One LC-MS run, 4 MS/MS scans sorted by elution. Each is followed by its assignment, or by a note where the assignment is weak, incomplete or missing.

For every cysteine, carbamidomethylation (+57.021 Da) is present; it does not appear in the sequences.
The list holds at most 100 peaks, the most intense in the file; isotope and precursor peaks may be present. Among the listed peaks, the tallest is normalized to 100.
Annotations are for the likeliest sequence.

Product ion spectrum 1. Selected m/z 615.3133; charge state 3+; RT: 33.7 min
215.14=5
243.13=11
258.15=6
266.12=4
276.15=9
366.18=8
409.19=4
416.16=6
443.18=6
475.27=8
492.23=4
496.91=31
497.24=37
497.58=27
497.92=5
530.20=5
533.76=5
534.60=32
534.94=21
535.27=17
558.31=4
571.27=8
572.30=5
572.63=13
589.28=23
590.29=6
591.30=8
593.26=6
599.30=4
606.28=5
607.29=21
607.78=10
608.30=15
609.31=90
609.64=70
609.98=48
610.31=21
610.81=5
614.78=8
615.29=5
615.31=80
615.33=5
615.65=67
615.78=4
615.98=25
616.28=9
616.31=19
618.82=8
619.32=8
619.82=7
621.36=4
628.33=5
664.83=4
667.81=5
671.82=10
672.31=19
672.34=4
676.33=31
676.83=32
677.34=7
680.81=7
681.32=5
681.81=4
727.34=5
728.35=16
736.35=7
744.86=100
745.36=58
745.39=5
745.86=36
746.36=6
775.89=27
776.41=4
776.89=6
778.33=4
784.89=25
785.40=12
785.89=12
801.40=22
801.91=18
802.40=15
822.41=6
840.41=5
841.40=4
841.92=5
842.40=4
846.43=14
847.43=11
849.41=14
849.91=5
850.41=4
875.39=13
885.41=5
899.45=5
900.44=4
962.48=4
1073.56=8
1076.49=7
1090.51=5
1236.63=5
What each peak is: -
Best hit: no reliable match
Precursor neutral mass: 1842.918 Da

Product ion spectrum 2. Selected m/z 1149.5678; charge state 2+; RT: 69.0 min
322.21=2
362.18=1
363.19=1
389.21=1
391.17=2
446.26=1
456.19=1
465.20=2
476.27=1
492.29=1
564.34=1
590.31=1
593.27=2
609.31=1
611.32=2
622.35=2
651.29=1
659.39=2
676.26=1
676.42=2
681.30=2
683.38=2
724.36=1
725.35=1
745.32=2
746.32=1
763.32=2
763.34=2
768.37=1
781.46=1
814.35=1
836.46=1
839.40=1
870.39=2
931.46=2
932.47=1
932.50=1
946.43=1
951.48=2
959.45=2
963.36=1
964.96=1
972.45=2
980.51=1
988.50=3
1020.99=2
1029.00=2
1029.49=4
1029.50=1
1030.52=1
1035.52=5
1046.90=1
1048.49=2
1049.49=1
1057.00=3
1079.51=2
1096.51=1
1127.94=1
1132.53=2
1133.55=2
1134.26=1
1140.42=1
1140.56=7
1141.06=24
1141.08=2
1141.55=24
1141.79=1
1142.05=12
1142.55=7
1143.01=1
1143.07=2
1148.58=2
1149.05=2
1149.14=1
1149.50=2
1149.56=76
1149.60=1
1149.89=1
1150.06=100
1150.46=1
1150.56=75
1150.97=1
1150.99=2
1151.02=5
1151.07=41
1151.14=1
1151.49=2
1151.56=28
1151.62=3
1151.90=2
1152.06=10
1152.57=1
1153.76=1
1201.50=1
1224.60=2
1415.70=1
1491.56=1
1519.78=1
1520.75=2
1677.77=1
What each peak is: {"931.46": "y8", "1029.00": "y18++", "492.29": "b4", "676.42": "b6 +AL", "836.46": "b7 +C", "951.48": "b8 +D", "362.18": "b3-NH3", "659.39": "b6-NH3", "724.36": "b13-NH3++", "1140.56": "precursor-H2O++", "1141.06": "precursor-NH3++", "1149.56": "precursor++", "932.47": "y8 13C", "1029.50": "y18++ 13C", "1141.55": "precursor-NH3++ 13C", "1142.05": "precursor-NH3++ 13C2", "1142.55": "precursor-NH3++ 13C3", "1150.06": "precursor++ 13C", "1150.56": "precursor++ 13C2"}
Best hit: QIHLALCDSIDTPTAME[Methyl]NVR
How sure: likely, 70%
Close rivals: QIHLALCDSIDTPTAMENVR[Methyl] [long shot, 5%]
The peaks do not settle the modification site.
Precursor neutral mass: 2297.121 Da

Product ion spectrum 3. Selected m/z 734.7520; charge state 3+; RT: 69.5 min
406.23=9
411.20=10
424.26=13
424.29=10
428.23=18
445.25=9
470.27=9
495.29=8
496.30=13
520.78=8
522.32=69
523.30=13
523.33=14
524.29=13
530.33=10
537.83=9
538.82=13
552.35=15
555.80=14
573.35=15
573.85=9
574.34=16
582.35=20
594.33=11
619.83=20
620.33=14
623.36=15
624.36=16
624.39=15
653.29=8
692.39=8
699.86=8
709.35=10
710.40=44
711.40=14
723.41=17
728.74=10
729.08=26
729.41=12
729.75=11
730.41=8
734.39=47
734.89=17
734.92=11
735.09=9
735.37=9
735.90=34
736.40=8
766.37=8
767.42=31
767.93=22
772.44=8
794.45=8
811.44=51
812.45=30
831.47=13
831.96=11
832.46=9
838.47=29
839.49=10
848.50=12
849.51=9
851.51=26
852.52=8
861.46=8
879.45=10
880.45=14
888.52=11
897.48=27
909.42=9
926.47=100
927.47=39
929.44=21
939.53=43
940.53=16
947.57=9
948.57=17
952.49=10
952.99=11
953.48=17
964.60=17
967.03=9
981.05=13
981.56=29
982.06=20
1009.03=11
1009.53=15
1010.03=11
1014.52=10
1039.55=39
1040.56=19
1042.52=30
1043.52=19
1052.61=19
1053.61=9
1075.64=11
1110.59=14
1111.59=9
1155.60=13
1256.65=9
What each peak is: -
Best hit: none found
Precursor neutral mass: 2201.234 Da

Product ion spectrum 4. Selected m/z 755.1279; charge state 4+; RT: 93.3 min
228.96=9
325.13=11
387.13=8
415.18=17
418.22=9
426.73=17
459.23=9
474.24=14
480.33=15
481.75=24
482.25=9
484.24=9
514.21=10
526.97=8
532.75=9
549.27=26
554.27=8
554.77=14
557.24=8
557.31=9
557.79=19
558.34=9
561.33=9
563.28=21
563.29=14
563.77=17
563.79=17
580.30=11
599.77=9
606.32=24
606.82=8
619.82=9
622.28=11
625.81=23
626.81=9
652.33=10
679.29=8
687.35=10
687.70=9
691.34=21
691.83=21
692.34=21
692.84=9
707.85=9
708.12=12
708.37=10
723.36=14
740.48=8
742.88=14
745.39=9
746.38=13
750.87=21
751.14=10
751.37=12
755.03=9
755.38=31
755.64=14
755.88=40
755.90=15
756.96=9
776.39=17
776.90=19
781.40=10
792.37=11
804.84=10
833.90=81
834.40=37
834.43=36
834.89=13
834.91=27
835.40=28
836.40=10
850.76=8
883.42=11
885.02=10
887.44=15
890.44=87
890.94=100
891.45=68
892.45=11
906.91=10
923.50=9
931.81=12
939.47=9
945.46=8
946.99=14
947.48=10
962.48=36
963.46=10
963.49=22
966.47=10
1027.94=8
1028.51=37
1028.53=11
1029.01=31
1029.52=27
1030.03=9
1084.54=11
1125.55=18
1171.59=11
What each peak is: {"549.27": "y9++", "776.39": "y13++", "833.90": "y14++ +D", "890.44": "y15++ +L", "1028.51": "y17++ +YI", "834.43": "b8", "962.48": "b9 +Q", "481.75": "b9++", "1125.55": "b10 +Y", "563.28": "b10++", "619.82": "b11++ +I", "945.46": "b9-NH3", "554.27": "b10-H2O++", "554.77": "b10-NH3++", "883.42": "b16-H2O++", "750.87": "precursor-NH3++++", "482.25": "b9++ 13C", "834.40": "y14++ 13C", "890.94": "y15++ 13C", "891.45": "y15++ 13C2", "963.49": "b9 13C", "1029.01": "y17++ 13C", "1029.52": "y17++ 13C2"}
Best hit: NNIQHAGVQYILDSVMHSLEENPD[Dehydrated]RR
How sure: long shot, 15%
Close rivals: NNIQHAGVQYILDSVMHSLEE[Dehydrated]NPDRR [long shot, 15%]; NNIQHAGVQYILDSVMHSLE[Dehydrated]ENPDRR [long shot, 5%]
The peaks do not settle the modification site.
Precursor neutral mass: 3016.482 Da

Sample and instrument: In terms of species, the sample is from Adineta vaga. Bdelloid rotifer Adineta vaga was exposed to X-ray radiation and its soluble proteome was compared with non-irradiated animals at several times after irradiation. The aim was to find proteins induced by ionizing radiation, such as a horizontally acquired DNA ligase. Sample details: material: whole animal soluble protein extract. Digestion of the proteins employed trypsin. Acquisition instrument: timsTOF Pro.